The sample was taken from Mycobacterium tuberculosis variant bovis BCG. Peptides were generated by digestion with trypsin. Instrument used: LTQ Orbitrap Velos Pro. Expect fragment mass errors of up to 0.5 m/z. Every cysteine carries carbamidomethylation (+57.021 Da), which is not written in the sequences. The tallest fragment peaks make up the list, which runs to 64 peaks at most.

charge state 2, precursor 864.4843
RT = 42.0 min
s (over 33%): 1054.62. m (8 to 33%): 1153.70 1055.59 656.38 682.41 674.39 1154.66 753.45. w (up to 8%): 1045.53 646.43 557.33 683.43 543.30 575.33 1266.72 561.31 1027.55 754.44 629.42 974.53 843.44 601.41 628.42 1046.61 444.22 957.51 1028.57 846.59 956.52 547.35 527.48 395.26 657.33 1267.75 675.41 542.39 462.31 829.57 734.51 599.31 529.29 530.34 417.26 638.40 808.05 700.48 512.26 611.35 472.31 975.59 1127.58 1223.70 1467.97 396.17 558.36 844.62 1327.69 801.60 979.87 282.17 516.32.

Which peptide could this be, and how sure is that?
IFGGSIVPQEVEALLR [99%]

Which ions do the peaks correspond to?
472.31  y4
601.41  y5
700.48  y6
957.51  y8
1054.62  y9
1153.70  y10
1266.72  y11
575.33  b6
674.39  b7
1028.57  b10
1327.69  b13
682.41  y6-H2O
444.22  b5-H2O
557.33  b6-H2O
656.38  b7-H2O
753.45  b8-H2O
547.35  a6
646.43  a7
558.36  b6-H2O isotope
657.33  b7-H2O isotope
675.41  b7 isotope
1055.59  y9 isotope
1154.66  y10 isotope
1267.75  y11 isotope

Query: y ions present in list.
y4, y5, y6, y8, y9, y10 and y11.

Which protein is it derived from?
FHA domain-containing protein FhaA (fhaA, P71590), residues 26 to 41.